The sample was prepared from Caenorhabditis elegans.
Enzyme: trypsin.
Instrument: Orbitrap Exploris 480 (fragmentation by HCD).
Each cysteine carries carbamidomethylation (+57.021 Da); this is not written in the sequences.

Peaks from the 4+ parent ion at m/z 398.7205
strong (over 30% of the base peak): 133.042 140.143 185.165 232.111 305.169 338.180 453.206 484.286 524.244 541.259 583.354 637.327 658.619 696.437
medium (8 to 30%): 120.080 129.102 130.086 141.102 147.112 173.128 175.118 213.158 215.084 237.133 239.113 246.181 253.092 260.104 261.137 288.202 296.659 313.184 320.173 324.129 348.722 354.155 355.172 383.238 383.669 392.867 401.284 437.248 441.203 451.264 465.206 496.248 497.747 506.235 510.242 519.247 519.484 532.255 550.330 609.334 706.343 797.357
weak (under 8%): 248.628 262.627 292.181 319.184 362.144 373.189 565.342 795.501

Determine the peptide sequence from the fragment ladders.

At charge 4+, a precursor m/z of 398.7205 gives a neutral mass of 1590.853 Da.

y series, C-terminal residue first, counted from water plus a proton (19.018):
y1 147.112: +128.094 = K
y2 246.181: +99.069 = V
y3 383.238: +137.057 = H
y4 484.286: +101.048 = T
y5 583.354: +99.068 = V
y6 696.437: +113.083 = L/I
y7 795.501: +99.064 = V
Last y ion to MH+: 796.36 = an open gap

b series, reading in from the N-terminus, initial value a proton (1.007):
b? 338.180: +337.173 = an open gap
b? 453.206: +115.026 = D
b? 524.244: +71.038 = A
b? 637.327: +113.083 = L/I
b? 797.357: +160.030 = C(+57.02)

Putting the steps together: [337.173]DALCVLVTHVK. This is not a full sequence. Leu and Ile weigh the same, so both are written L.

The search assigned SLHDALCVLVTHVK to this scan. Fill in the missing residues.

Gap 337.173 -> SLH (337.175)
Calculated mass 1590.855 Da; observed 1590.853 Da.

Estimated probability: 99%
Labelled peaks:
b5: 524.244
imm. C(cam): 133.042
y5: 583.354
y6: 696.437
y4: 484.286
b3: 338.180
b6: 637.327
b4: 453.206
a2: 173.128
y1: 147.112
y3: 383.238
int. VTHV: 437.248
y6²⁺: 348.722
y2: 246.181
b9-H2O²⁺: 496.248
int. HDA: 324.129
int. LVTH: 451.264
y1-NH3: 130.086
y1-H2O: 129.102
b7: 797.357
b5-H2O: 506.235
b3-H2O: 320.173
a6: 609.334
y8³⁺: 319.184
y5²⁺: 292.181
y7: 795.501
int. LCV: 373.189
b5²⁺: 262.627
y5-H2O: 565.342